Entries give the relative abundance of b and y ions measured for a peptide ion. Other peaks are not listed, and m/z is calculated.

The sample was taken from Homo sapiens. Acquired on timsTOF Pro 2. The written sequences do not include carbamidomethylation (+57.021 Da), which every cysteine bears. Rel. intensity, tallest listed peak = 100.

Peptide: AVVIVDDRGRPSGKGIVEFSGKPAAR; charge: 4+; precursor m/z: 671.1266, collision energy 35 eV
207.627 = 30 y4²⁺
270.181 = 24 b3
271.674 = 14 y5²⁺
300.185 = 20 y6²⁺
317.193 = 9 y3
343.701 = 27 y7²⁺
383.265 = 21 b4
414.246 = 100 y4
417.235 = 4 y8²⁺
481.756 = 17 y9²⁺
541.309 = 29 b10²⁺
542.341 = 15 y5
599.362 = 23 y6
616.343 = 16 y12²⁺
633.352 = 4 b12²⁺
661.862 = 8 b13²⁺
680.391 = 9 y13²⁺
686.394 = 33 y7
725.910 = 17 b14²⁺
754.421 = 4 b15²⁺
800.944 = 5 y16²⁺
810.963 = 9 b16²⁺
833.463 = 29 y8
860.497 = 16 b17²⁺
907.505 = 5 y18²⁺
925.018 = 38 b18²⁺
925.510 = 9 b9
962.505 = 8 y9
985.556 = 12 y19²⁺
1042.068 = 21 b20²⁺
1061.574 = 4 y10
1070.579 = 14 b21²⁺
1134.627 = 23 b22²⁺
1231.679 = 9 y12
1600.881 = 4 y16

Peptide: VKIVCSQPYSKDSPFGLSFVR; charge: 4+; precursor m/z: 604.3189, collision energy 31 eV
341.255 = 33 b3
421.256 = 90 y3
440.323 = 70 b4
456.752 = 71 b8²⁺
505.277 = 94 y9²⁺
508.288 = 100 y4
600.354 = 45 b5
621.372 = 35 y5
626.838 = 77 y11²⁺
678.393 = 54 y6
687.386 = 42 b6
746.877 = 93 b13²⁺
751.886 = 41 y13²⁺
800.412 = 33 y14²⁺
815.444 = 33 b7
825.462 = 14 y7
1124.573 = 33 y10
1290.688 = 16 b11

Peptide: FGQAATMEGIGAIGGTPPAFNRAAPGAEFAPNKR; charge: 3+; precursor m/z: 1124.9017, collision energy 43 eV
404.193 = 80 b4
475.230 = 27 b5
576.278 = 24 b6
823.432 = 58 y15²⁺
956.003 = 56 y18²⁺
1063.548 = 91 y21²⁺
1120.090 = 24 y22²⁺
1155.609 = 100 y23²⁺
1184.120 = 89 y24²⁺
1192.594 = 24 b25²⁺
1269.172 = 98 y26²⁺
1304.630 = 27 b14
1361.652 = 47 b15
1462.699 = 78 b16
1485.256 = 58 y30²⁺

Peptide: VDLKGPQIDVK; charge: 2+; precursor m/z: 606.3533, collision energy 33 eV
215.103 = 26 b2
246.181 = 49 y2
361.208 = 29 y3
456.282 = 49 b4
474.292 = 18 y4
513.303 = 100 b5
602.351 = 32 y5
699.404 = 49 y6
738.414 = 50 b7
756.425 = 30 y7
851.499 = 14 b8
884.520 = 13 y8
966.525 = 14 b9
997.604 = 13 y9
1065.594 = 62 b10

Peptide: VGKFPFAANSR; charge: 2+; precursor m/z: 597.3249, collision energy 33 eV
285.192 = 17 b3
432.261 = 62 b4
447.231 = 13 y4
518.268 = 14 y5
529.313 = 9 b5
665.337 = 23 y6
676.382 = 14 b6
747.419 = 16 b7
762.389 = 100 y7
909.458 = 19 y8
1037.553 = 8 y9
1094.574 = 13 y10